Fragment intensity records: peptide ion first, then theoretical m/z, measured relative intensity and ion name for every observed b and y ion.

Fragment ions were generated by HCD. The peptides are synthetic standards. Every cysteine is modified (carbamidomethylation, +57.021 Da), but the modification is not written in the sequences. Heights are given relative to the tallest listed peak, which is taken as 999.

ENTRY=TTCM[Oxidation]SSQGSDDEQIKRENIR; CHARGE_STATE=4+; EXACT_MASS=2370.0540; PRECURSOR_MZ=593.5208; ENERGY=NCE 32
    203.103 : 91 b2
    344.198 : 15 y5(2+)
    363.133 : 13 b3
    402.246 : 12 y3
    408.246 : 20 y6(2+)
    434.237 : 48 y10(3+)
    464.788 : 21 y7(2+)
    472.579 : 13 y11(3+)
    501.590 : 21 y12(3+)
    510.169 : 60 b4
    520.597 : 66 y13(3+)
    528.817 : 99 y8(2+)
    597.201 : 18 b5
    650.852 : 238 y10(2+)
    670.317 : 13 y17(3+)
    708.365 : 318 y11(2+)
    723.660 : 38 y18(3+)
    751.882 : 283 y12(2+)
    780.392 : 999 y13(2+)
    844.422 : 119 y14(2+)
    887.938 : 69 y15(2+)
    931.454 : 107 y16(2+)

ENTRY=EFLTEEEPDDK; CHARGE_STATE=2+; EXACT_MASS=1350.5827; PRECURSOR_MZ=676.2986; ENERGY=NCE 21
    147.113 : 125 y1
    262.140 : 67 y2
    277.118 : 483 b2
    390.202 : 173 b3
    474.219 : 706 y4
    481.701 : 225 y8(2+)
    491.250 : 128 b4
    538.243 : 268 y9(2+)
    603.262 : 271 y5
    620.293 : 97 b5
    732.305 : 498 y6
    749.335 : 60 b6
    861.347 : 696 y7
    878.378 : 105 b7
    962.395 : 999 y8
    1075.479 : 531 y9

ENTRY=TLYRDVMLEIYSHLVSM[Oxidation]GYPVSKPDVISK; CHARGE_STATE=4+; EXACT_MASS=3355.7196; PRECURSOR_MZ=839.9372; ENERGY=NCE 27
    147.113 : 171 y1
    215.139 : 53 b2
    234.145 : 314 y2
    347.229 : 39 y3
    437.256 : 68 y8(2+)
    446.297 : 106 y4
    496.765 : 51 b8(2+)
    535.316 : 999 y10(2+)
    561.287 : 155 b9(2+)
    616.848 : 70 y11(2+)
    617.829 : 68 b10(2+)
    625.001 : 71 y17(3+)
    649.330 : 45 b5
    654.012 : 75 y18(3+)
    658.377 : 379 y6
    699.360 : 33 b11(2+)
    708.366 : 59 y19(3+)
    709.020 : 97 b18(3+)
    746.061 : 101 y20(3+)
    748.399 : 97 b6
    762.392 : 162 y14(2+)
    786.472 : 75 y7
    811.406 : 292 b13(2+)
    811.927 : 452 y15(2+)
    867.948 : 367 b14(2+)
    868.469 : 429 y16(2+)
    873.504 : 420 y8
    879.439 : 154 b7
    900.457 : 40 b23(3+)
    903.473 : 68 y24(3+)
    917.482 : 499 b15(2+)
    936.998 : 90 y17(2+)
    960.998 : 122 b16(2+)
    971.150 : 80 b25(3+)
    972.572 : 122 y9
    980.514 : 121 y18(2+)
    992.523 : 92 b8
    1034.516 : 136 b17(2+)
    1062.046 : 91 y19(2+)
    1063.026 : 787 b18(2+)
    1069.625 : 987 y10
    1118.588 : 59 y20(2+)
    1121.566 : 235 b9
    1144.558 : 577 b19(2+)
    1234.650 : 115 b10
    1242.619 : 135 b21(2+)

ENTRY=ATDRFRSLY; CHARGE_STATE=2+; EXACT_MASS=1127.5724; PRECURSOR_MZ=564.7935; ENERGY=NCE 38
    173.092 : 414 b2
    182.081 : 850 y1
    295.165 : 115 y2
    374.198 : 674 b6(2+)
    417.714 : 458 b7(2+)
    421.238 : 999 y6(2+)
    444.220 : 212 b4
    474.257 : 346 b8(2+)
    478.751 : 132 y7(2+)
    529.275 : 82 y8(2+)
    538.298 : 191 y4
    685.367 : 709 y5

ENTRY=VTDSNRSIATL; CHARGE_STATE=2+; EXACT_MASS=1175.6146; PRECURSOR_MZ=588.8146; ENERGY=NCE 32
    132.102 : 262 y1
    201.123 : 428 b2
    233.150 : 838 y2
    304.187 : 48 y3
    316.150 : 42 b3
    380.683 : 58 b7(2+)
    437.225 : 61 b8(2+)
    472.743 : 65 b9(2+)
    523.267 : 46 b10(2+)
    660.404 : 43 y6
    673.326 : 92 b6
    760.358 : 209 b7
    861.479 : 305 y8
    873.442 : 514 b8
    944.480 : 999 b9
    976.506 : 998 y9
    1045.527 : 204 b10
    1077.553 : 453 y10

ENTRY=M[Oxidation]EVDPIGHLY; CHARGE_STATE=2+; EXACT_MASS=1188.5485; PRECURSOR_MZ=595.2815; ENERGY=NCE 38
    182.081 : 240 y1
    277.085 : 907 b2
    295.165 : 169 y2
    350.195 : 120 y6(2+)
    376.154 : 589 b3
    432.224 : 419 y3
    448.203 : 32 b8(2+)
    489.246 : 549 y4
    491.181 : 194 b4
    588.233 : 33 b5
    602.330 : 108 y5
    699.382 : 999 y6
    758.339 : 164 b7
    814.409 : 268 y7
    913.478 : 122 y8

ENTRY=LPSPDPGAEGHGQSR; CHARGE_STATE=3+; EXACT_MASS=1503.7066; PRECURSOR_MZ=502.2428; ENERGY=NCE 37
    175.119 : 24 y1
    211.144 : 62 b2
    292.649 : 35 y5(2+)
    298.176 : 26 b3
    321.159 : 25 y6(2+)
    385.681 : 17 y7(2+)
    390.210 : 16 y3
    421.199 : 47 y8(2+)
    447.231 : 163 y4
    449.710 : 101 y9(2+)
    498.236 : 999 y10(2+)
    510.256 : 14 b5
    555.750 : 73 y11(2+)
    584.290 : 71 y5
    604.276 : 85 y12(2+)
    641.311 : 105 y6
    647.792 : 53 y13(2+)
    664.330 : 3 b7
    770.354 : 101 y7
    841.391 : 51 y8
    898.413 : 101 y9
    995.465 : 212 y10
    1110.492 : 30 y11
    1207.545 : 8 y12

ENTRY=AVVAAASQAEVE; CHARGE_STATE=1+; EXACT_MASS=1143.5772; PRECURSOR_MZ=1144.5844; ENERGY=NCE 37
    148.060 : 63 y1
    171.113 : 684 b2
    247.129 : 86 y2
    270.181 : 999 b3
    341.218 : 887 b4
    412.255 : 687 b5
    483.293 : 301 b6
    570.325 : 100 b7
    698.383 : 58 b8
    769.420 : 85 b9

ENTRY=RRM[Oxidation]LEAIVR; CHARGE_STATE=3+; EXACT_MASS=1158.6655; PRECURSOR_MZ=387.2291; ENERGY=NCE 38
    157.108 : 87 b2(2+)
    175.119 : 999 y1
    274.187 : 173 y2
    351.689 : 20 b5(2+)
    387.271 : 210 y3
    458.309 : 232 y4
    493.284 : 21 b8(2+)
    502.289 : 23 y8(2+)
    587.351 : 100 y5

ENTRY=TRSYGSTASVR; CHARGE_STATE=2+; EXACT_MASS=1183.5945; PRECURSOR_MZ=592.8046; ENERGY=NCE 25
    175.119 : 811 y1
    258.156 : 286 b2
    542.281 : 111 y10(2+)
    677.358 : 275 y7
    824.390 : 120 b8
    840.421 : 146 y8
    911.422 : 261 b9
    927.453 : 999 y9
    1010.490 : 658 b10